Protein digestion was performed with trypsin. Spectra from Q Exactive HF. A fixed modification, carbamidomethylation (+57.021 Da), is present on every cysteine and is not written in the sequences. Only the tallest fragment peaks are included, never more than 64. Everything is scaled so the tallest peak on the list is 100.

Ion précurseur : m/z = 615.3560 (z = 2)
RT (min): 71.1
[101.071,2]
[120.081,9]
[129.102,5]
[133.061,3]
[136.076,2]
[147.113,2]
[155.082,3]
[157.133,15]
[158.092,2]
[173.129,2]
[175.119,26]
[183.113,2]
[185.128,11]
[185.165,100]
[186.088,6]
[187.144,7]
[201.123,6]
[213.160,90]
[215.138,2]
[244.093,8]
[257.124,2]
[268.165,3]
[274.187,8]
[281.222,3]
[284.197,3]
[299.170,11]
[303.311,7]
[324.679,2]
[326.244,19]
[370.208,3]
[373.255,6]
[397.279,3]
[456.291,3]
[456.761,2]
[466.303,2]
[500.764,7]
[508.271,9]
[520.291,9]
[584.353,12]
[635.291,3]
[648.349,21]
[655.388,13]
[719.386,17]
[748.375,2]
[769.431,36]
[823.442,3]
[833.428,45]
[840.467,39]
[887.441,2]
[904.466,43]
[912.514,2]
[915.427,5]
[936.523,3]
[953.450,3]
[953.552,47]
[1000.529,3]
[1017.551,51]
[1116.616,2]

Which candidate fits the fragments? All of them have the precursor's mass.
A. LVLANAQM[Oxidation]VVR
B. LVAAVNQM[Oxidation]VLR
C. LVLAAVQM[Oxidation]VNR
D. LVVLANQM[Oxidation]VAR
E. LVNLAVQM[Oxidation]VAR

The answer is A. b and y ions that find a matching peak: 14 for A, 5 for B, 8 for C, 4 for D and 5 for E.

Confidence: 99%
What each peak is: {"101.071": "imm(Q)", "157.133": "int LA-CO", "158.092": "y1-NH3+", "175.119": "y1+", "185.128": "int LA", "185.165": "a2+", "186.088": "int AN", "213.160": "b2+", "257.124": "int ANA", "274.187": "y2+", "284.197": "int VLA", "299.170": "int LAN", "324.679": "y5++", "326.244": "b3+", "370.208": "int LANA", "373.255": "y3+", "397.279": "b4+", "456.291": "y4-CH4SO+", "500.764": "y9-NH3++", "520.291": "y4+", "584.353": "y5-CH4SO+", "648.349": "y5+", "655.388": "y6-CH4SO+", "719.386": "y6+", "769.431": "y7-CH4SO+", "833.428": "y7+", "840.467": "y8-CH4SO+", "887.441": "y8-NH3+", "904.466": "y8+", "953.552": "y9-CH4SO+", "1000.529": "y9-NH3+", "1017.551": "y9+", "1116.616": "y10+"}